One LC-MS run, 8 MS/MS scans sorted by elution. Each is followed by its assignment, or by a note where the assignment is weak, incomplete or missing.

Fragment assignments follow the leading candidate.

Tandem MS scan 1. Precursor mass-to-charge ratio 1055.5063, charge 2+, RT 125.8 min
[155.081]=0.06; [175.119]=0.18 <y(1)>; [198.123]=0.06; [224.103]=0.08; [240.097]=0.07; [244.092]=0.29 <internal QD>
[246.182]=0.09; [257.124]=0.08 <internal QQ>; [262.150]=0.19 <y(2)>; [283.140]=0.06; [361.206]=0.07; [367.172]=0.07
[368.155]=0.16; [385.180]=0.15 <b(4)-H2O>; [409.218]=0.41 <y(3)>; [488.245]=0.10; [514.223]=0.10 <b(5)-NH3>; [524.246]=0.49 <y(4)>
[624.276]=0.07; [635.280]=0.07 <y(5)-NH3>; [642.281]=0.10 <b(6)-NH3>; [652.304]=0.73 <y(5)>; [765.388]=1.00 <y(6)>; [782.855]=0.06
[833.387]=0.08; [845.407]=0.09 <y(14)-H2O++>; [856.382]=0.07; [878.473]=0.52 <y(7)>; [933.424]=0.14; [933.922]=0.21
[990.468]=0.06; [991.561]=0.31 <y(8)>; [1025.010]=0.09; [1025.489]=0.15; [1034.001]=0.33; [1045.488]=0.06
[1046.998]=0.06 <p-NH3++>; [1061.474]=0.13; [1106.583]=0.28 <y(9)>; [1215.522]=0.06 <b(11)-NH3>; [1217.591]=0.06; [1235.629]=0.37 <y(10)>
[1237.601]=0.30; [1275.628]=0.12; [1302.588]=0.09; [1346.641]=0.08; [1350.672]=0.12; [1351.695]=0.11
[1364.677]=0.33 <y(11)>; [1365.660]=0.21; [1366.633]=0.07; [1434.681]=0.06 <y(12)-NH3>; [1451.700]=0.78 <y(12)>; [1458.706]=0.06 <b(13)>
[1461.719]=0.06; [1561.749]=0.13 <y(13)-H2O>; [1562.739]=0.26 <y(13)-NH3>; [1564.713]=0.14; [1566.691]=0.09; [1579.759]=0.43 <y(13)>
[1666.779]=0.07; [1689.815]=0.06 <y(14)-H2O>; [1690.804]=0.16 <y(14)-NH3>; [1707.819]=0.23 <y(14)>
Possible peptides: {"[+43.0058]-GSSKQQSEEDLLLQDFSR": "98%"}
Protein match: Translocon-associated protein subunit gamma (SSR3, Q9UNL2) | Protein's organism: Homo sapiens | Neutral mass: 2108.998 Da | Order taken from the database: G1-K4

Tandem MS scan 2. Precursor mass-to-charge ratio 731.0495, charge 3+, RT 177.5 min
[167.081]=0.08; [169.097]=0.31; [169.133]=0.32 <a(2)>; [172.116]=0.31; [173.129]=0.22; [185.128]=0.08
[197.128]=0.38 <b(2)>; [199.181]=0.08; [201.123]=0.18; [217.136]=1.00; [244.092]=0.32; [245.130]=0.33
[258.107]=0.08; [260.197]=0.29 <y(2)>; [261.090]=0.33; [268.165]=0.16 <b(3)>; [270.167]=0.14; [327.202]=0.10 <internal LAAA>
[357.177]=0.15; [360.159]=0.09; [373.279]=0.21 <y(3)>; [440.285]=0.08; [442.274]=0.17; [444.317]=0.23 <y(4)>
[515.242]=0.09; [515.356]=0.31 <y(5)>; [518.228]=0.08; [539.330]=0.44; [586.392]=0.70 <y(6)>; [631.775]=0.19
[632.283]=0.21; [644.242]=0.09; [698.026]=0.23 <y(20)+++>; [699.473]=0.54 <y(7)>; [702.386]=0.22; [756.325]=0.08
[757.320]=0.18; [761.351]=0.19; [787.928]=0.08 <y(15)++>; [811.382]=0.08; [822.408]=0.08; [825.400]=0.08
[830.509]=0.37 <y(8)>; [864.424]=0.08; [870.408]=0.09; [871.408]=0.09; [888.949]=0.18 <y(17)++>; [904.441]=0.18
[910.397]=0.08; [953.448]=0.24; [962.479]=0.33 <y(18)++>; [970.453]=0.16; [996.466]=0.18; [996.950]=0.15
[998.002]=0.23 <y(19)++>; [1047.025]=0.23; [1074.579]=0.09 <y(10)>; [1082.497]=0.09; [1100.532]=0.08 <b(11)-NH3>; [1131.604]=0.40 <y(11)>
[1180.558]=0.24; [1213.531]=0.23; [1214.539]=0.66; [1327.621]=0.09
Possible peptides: {"VPAFSDKDSLGDEMLAAALLK": "99%"}
Protein match: Zinc finger protein 3 (ZNF3, P17036) | Protein's organism: Homo sapiens | Neutral mass: 2190.127 Da | Order taken from the database: S5-D6, K7-L10, D12-E13, L20-K21

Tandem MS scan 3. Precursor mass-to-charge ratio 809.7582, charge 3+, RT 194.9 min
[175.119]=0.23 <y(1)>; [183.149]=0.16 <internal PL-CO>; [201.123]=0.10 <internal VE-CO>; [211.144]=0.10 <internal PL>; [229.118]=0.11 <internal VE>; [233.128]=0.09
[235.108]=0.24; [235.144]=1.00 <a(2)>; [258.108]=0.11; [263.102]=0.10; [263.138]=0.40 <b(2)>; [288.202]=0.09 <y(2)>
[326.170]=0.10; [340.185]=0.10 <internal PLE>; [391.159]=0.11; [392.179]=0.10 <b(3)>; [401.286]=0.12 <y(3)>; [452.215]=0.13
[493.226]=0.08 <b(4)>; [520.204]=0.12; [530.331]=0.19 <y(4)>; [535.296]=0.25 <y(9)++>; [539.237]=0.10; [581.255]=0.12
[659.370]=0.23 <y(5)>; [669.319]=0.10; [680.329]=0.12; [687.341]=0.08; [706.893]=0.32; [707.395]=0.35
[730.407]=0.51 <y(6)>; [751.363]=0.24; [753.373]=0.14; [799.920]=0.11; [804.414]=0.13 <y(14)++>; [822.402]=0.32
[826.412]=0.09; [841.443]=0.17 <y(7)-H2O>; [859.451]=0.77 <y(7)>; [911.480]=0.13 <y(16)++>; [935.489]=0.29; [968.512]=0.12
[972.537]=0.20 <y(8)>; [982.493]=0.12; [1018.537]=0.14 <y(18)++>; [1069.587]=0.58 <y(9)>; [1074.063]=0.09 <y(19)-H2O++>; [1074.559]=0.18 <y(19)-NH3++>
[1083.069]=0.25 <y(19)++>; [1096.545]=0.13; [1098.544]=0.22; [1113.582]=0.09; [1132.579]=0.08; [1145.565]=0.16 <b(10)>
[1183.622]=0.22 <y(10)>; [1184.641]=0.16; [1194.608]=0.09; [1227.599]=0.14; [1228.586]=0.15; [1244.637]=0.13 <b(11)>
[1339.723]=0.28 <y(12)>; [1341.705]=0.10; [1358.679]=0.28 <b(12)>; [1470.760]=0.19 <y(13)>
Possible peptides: {"YVETLLTHMGVNPLEAEELIR": "99%"}
Protein match: Non-structural maintenance of chromosomes element 4 homolog A (NSMCE4A, Q9NXX6) | Protein's organism: Homo sapiens | Neutral mass: 2426.253 Da | Order taken from the database: Y1-V2, L6-T7

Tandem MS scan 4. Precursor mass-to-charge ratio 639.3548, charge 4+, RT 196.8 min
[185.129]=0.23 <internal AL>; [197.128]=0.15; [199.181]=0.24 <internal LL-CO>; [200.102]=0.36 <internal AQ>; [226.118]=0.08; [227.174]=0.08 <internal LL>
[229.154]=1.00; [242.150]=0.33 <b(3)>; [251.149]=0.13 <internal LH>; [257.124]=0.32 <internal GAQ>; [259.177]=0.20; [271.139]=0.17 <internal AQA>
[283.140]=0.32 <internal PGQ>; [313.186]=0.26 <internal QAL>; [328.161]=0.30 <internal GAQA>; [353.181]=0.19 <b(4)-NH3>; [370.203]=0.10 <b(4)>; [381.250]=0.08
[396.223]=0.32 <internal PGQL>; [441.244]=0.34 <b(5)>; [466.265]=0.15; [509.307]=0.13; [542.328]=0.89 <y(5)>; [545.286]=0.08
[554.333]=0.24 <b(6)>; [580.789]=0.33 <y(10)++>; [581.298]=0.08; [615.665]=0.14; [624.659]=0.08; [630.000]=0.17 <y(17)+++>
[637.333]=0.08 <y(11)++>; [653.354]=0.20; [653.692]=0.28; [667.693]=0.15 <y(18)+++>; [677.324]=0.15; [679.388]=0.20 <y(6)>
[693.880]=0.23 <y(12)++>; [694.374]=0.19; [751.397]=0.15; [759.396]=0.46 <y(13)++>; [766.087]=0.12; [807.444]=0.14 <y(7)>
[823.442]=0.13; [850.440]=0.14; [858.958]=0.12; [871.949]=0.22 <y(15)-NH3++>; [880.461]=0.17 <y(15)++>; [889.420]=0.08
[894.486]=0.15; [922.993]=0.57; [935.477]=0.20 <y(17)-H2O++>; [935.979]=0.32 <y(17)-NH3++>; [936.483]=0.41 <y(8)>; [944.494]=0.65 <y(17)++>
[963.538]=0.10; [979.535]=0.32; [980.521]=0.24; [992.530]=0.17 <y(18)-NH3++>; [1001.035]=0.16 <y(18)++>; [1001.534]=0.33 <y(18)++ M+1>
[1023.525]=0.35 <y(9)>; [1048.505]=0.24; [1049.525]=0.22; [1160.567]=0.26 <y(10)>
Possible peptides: {"LGAQALLGAAK[+43.0058]MLLHSEQHPGQLK": "75%", "[+43.0058]-LGAQALLGAAKMLLHSEQHPGQLK": "25%"}
Positional isomers that this scan does not fully resolve.
Protein match: Pyrroline-5-carboxylate reductase 1, mitochondrial (PYCR1, P32322) | Protein's organism: Homo sapiens | Neutral mass: 2553.390 Da

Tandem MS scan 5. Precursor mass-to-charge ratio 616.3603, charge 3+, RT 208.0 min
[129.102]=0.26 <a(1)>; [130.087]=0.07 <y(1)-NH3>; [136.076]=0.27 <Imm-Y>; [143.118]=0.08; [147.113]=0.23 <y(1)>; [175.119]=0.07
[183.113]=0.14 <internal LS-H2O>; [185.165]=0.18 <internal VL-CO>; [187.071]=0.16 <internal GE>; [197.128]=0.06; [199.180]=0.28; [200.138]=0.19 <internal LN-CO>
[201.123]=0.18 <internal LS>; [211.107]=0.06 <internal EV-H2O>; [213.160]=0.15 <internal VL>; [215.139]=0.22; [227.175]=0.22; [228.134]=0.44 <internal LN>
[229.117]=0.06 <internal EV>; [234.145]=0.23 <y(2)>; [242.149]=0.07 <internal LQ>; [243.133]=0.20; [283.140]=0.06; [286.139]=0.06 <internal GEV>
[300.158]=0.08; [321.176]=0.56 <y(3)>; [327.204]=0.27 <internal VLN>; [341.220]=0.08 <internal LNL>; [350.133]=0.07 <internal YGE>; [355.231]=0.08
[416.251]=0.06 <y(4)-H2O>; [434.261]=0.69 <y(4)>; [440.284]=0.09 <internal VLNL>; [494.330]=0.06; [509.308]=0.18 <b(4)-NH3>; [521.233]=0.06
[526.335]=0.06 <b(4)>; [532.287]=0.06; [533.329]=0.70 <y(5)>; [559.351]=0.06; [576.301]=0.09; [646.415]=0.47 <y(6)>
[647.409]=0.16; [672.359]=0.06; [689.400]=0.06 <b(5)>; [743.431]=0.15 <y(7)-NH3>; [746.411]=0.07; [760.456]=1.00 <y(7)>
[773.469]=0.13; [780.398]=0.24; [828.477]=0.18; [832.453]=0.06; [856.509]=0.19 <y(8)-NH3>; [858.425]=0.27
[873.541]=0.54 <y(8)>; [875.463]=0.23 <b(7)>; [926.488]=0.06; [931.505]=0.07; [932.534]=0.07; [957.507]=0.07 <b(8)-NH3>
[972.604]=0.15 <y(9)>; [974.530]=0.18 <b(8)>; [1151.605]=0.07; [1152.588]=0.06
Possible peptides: {"[+43.0058]-LLQKYGEVLNLVLSSK": "80%", "LLQK[+43.0058]YGEVLNLVLSSK": "20%"}
Positional isomers that this scan does not fully resolve.
Protein match: DnaJ homolog subfamily C member 17 (DNAJC17, Q9NVM6) | Protein's organism: Homo sapiens | Neutral mass: 1846.059 Da

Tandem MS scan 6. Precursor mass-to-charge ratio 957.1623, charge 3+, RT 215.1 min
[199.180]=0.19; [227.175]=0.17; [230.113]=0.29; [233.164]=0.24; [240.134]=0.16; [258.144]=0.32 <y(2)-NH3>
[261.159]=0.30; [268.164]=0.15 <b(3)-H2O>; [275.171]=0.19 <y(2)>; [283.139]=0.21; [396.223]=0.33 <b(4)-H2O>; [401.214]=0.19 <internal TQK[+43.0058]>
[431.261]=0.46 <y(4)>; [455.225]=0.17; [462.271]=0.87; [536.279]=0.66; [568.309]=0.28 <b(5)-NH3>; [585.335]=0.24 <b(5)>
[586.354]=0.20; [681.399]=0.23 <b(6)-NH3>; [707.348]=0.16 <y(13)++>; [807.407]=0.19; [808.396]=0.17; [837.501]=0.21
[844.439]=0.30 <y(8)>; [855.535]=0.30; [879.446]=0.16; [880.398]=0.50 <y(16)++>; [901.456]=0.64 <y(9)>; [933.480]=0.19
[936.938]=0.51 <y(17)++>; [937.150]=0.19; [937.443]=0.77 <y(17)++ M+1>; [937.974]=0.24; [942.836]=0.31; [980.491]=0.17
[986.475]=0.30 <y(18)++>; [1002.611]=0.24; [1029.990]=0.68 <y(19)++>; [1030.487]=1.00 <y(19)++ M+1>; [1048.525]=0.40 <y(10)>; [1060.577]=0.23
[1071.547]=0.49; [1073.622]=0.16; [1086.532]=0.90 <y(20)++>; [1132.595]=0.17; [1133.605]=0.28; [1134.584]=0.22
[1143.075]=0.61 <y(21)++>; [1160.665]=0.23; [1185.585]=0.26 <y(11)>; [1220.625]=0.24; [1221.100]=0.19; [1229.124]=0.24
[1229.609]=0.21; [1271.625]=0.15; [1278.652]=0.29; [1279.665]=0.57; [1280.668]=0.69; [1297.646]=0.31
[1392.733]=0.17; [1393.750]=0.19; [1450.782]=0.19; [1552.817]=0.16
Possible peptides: {"IATQK[+43.0058]ILSVLGEC[+57.0215]LDHFGPGC[+57.0215]VGVQK": "90%", "[+43.0058]-IATQKILSVLGEC[+57.0215]LDHFGPGC[+57.0215]VGVQK": "5%"}
Positional isomers that this scan does not fully resolve.
Protein match: Poly(A) RNA polymerase, mitochondrial (MTPAP, Q9NVV4) | Protein's organism: Homo sapiens | Neutral mass: 2868.465 Da | Order taken from the database: I1-K5, G11-C13, L14-D15, P19-V22, G23-V24, Q25-K26

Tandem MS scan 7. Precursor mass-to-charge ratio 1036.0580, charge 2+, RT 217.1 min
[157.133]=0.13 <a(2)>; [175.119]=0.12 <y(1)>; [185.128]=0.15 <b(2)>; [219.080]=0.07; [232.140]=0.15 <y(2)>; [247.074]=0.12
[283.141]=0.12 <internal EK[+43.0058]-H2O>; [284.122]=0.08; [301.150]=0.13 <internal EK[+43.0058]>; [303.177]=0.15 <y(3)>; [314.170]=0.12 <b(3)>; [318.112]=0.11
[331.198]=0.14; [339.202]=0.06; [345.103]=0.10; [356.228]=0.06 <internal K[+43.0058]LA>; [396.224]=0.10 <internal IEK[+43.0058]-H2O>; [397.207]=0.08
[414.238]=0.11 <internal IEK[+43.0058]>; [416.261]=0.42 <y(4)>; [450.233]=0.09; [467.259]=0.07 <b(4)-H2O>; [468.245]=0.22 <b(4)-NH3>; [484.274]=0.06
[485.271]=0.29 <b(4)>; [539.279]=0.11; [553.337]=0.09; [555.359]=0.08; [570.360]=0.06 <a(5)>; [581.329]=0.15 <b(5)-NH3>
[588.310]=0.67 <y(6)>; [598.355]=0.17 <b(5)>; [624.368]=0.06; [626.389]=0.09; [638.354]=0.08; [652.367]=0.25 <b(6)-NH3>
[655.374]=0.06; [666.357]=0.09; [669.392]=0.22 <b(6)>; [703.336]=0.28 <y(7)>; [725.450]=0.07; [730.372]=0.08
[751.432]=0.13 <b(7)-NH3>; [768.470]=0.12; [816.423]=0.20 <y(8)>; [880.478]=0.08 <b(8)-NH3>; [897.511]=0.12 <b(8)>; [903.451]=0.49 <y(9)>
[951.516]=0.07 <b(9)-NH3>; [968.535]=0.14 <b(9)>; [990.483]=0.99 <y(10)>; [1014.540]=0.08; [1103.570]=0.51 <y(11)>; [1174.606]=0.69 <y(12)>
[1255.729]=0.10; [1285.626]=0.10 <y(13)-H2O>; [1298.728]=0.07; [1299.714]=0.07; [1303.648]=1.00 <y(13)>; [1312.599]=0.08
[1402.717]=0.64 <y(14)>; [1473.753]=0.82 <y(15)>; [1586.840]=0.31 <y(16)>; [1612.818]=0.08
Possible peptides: {"AIEK[+43.0058]LAVEALSSLDGDLAGR": "75%", "[+43.0058]-AIEKLAVEALSSLDGDLAGR": "25%"}
Positional isomers that this scan does not fully resolve.
Protein match: Creatine kinase B-type (CKB, P12277) | Protein's organism: Homo sapiens | Neutral mass: 2070.101 Da

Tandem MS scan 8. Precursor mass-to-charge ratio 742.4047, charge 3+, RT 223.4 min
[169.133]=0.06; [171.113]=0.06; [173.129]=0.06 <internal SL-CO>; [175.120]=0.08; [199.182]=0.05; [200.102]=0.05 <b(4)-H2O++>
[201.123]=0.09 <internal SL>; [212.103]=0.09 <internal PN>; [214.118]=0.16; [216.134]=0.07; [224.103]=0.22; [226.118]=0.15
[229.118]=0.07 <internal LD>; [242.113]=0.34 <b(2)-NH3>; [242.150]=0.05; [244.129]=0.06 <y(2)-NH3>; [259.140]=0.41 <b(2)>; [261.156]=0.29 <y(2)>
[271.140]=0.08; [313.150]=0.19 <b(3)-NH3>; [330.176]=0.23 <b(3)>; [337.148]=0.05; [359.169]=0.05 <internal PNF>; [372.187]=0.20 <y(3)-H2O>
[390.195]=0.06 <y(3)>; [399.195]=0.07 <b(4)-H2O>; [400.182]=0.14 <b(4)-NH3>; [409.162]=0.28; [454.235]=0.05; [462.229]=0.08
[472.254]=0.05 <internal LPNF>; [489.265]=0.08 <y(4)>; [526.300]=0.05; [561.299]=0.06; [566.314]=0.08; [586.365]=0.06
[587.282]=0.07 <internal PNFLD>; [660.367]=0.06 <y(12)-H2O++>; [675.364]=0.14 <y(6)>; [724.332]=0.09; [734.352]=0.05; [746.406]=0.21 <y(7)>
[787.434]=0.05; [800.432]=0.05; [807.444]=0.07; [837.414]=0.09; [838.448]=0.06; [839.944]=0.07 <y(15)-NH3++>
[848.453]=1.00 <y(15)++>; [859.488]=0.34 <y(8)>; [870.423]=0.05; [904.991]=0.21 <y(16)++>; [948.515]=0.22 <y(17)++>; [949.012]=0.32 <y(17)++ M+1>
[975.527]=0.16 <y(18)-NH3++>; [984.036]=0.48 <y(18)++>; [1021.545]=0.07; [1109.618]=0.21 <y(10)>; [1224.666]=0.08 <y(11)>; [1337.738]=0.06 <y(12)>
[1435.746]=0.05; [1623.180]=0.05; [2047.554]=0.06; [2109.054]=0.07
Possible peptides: {"[+43.0058]-SKASLPNFLDHIIASVVENK": "98%"}
Protein match: Lysine-specific demethylase 3B (KDM3B, Q7LBC6) | Protein's organism: Homo sapiens | Neutral mass: 2224.192 Da | Order taken from the database: S1-K2, P6-F8, H11-I12, S15-V16, N19-K20

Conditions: Sample origin: Homo sapiens. Experimental condition: strain: LoVo. Digestion protease: trypsin. The fragmentation method was HCD.